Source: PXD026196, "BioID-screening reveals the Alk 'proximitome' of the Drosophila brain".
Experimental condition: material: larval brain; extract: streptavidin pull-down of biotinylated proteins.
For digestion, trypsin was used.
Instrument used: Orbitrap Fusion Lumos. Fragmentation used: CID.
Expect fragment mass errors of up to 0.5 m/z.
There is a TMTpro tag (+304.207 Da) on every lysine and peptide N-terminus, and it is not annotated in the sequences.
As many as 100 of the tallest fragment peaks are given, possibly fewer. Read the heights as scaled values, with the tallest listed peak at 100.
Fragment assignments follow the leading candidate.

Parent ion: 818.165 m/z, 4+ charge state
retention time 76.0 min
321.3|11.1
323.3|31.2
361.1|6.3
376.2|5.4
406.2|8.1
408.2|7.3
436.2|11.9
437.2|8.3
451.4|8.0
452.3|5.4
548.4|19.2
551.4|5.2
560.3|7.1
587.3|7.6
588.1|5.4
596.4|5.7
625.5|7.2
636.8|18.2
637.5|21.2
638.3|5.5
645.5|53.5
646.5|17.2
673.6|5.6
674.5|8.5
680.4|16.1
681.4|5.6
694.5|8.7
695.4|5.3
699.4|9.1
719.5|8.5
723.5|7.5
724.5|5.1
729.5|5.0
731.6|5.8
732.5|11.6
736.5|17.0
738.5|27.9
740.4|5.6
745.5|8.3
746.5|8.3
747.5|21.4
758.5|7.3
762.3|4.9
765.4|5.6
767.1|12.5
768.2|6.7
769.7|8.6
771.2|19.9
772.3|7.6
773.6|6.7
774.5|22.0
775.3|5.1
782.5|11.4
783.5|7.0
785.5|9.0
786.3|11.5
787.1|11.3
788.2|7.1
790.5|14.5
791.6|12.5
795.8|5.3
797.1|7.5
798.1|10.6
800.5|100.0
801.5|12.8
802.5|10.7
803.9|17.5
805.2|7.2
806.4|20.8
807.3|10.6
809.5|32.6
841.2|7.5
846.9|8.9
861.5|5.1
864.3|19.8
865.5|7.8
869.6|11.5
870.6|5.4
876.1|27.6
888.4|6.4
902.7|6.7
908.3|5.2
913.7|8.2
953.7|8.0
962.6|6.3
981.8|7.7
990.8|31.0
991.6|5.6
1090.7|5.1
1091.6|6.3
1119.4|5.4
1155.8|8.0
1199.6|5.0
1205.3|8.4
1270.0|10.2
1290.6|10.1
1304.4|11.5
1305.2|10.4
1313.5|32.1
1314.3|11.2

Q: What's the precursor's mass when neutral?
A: Taking the proton mass 1.00728 off the m/z and then multiplying by 4 gives 3268.631 Da.

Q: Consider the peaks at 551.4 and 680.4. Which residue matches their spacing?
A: The distance between the peaks is 129.0, which fits the residue mass of glutamate (E), 129.0.

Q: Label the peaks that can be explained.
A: 451.4 is y1 +K, 548.4 is y2 +P, 645.5 is y3 +P, 323.3 is y3^2, 732.5 is y4 +S, 861.5 is y5 +E, 767.1 is y11^2, 990.8 is y15^2, 551.4 is b2 +M[Oxidation]V, 680.4 is b3 +E, 864.3 is b5 +PS, 1290.6 is b9, 869.6 is b13^2, 1205.3 is b19^2, 1270.0 is b20^2 +E, 1313.5 is b21^2 +S, 646.5 is y3 iso1, 681.4 is b3 iso1, 865.5 is b5 iso1

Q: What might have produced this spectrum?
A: M[Oxidation]VEPSPETVGDFQSVQEEVESPPK
Estimated confidence: 99%

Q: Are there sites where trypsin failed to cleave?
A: It has none.

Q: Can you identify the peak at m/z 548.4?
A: The ion observed at m/z 548.4 is y2. It represents the last 2 residues (PK), charge 1+.

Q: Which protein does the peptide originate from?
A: Recombination repair protein 1 (Rrp1, P27864), residues 254 to 277.